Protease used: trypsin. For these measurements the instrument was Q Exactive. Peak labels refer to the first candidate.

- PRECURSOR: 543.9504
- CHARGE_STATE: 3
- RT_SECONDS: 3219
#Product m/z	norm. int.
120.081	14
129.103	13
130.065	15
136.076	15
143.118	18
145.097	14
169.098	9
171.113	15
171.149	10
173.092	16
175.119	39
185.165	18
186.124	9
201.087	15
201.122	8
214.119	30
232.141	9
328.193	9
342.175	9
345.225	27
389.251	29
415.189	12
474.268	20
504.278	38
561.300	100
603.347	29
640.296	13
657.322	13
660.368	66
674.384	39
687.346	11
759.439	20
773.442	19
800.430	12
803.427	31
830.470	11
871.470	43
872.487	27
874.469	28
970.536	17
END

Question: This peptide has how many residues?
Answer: 16 residues.

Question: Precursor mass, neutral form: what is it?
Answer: Evaluating 3 × (m/z − 1.00728) gives 1628.829 Da.

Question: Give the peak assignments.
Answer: 175.119 is y1; 389.251 is y3; 504.278 is y4; 603.347 is y5; 674.384 is y6; 803.427 is y7; 874.469 is y8; 173.092 is b2; 657.322 is b7; 186.124 is y3-H2O^2; 640.296 is b7-NH3; 145.097 is a2

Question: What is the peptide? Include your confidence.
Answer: TAGNALEVAEAVDTLR
Confidence: very strong

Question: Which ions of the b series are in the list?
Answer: b2 and b7.

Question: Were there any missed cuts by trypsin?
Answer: None were missed.